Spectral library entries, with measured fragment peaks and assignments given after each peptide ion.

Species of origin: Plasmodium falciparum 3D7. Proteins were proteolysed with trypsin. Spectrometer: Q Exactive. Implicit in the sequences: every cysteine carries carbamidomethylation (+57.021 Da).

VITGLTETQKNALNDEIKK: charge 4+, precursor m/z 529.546
m/z = 120.080, i = 2 / m/z = 129.102, i = 33, assignment = y1-H2O / m/z = 131.082, i = 4, assignment = internal TG-CO / m/z = 136.076, i = 2
m/z = 142.123, i = 2 / m/z = 147.113, i = 11, assignment = y1 / m/z = 159.077, i = 11, assignment = internal TG / m/z = 159.242, i = 1
m/z = 175.120, i = 2 / m/z = 185.165, i = 100, assignment = a2 / m/z = 187.144, i = 6, assignment = internal IT-CO / m/z = 197.128, i = 3, assignment = internal IT-H2O
m/z = 203.101, i = 1, assignment = internal TE-CO / m/z = 212.297, i = 1 / m/z = 213.086, i = 3, assignment = internal TE-H2O / m/z = 213.160, i = 29, assignment = b2
m/z = 215.139, i = 9, assignment = internal IT / m/z = 218.742, i = 2 / m/z = 227.139, i = 2 / m/z = 230.077, i = 2, assignment = internal ND
m/z = 230.114, i = 6, assignment = internal TQ / m/z = 231.098, i = 6, assignment = internal TE / m/z = 233.709, i = 1 / m/z = 240.134, i = 3
m/z = 242.185, i = 3, assignment = internal IK / m/z = 254.149, i = 3, assignment = internal ITG-H2O / m/z = 257.197, i = 3, assignment = y2-H2O / m/z = 259.165, i = 6
m/z = 272.160, i = 10, assignment = internal ITG / m/z = 275.208, i = 9, assignment = y2 / m/z = 285.228, i = 9 / m/z = 299.170, i = 1, assignment = internal NAL
m/z = 347.204, i = 4 / m/z = 355.196, i = 4 / m/z = 359.119, i = 7, assignment = internal NDE / m/z = 373.207, i = 2, assignment = internal TGLT
m/z = 388.290, i = 4, assignment = y3 / m/z = 411.707, i = 2 / m/z = 412.208, i = 2 / m/z = 499.322, i = 3, assignment = y4-H2O
m/z = 586.843, i = 2, assignment = y10 2+ / m/z = 623.332, i = 2 / m/z = 632.362, i = 8, assignment = y5 / m/z = 693.374, i = 3
m/z = 702.399, i = 2 / m/z = 729.374, i = 3, assignment = y6-NH3 / m/z = 746.407, i = 27, assignment = y6 / m/z = 748.402, i = 3
m/z = 845.485, i = 4 / m/z = 859.482, i = 7, assignment = y7 / m/z = 864.462, i = 2, assignment = y15-NH3 2+ / m/z = 898.485, i = 3
m/z = 901.984, i = 4 / m/z = 930.528, i = 9, assignment = y8 / m/z = 1044.558, i = 14, assignment = y9 / m/z = 1401.775, i = 14, assignment = y12
m/z = 1530.808, i = 8, assignment = y13 / m/z = 1536.927, i = 3 / m/z = 1631.855, i = 59, assignment = y14 / m/z = 1744.953, i = 8, assignment = y15
m/z = 1801.957, i = 18, assignment = y16 / m/z = 1909.201, i = 3
Reliability: confident, 99%